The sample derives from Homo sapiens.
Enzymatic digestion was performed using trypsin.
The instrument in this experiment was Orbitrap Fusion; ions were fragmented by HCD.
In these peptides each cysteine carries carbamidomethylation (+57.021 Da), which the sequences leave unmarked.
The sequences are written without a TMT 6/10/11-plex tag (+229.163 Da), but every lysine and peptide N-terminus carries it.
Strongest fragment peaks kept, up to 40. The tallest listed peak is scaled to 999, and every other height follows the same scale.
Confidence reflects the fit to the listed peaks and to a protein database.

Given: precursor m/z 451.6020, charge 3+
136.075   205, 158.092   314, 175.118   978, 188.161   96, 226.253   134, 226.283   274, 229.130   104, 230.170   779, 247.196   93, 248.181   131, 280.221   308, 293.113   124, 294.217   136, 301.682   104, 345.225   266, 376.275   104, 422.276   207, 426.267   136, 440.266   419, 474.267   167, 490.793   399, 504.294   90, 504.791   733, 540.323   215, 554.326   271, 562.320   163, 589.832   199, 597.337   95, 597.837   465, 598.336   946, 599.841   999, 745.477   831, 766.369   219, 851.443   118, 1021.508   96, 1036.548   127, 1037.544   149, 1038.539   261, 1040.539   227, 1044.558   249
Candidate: KYEEVAR
Est. probability: 99%
Mods: only the fixed ones
Explained intensity: 38%
Measured neutral mass: 1351.784 Da
Order not fixed by the main ion series: Y2-E3
Explained peaks:
136.075 → imm Y
158.092 → y1-NH3
175.118 → y1
229.130 → y2-NH3
230.170 → tag ion
294.217 → b1^2
345.225 → y3
440.266 → b3^2
474.267 → y4
504.791 → b4^2
554.326 → b5^2
766.369 → y6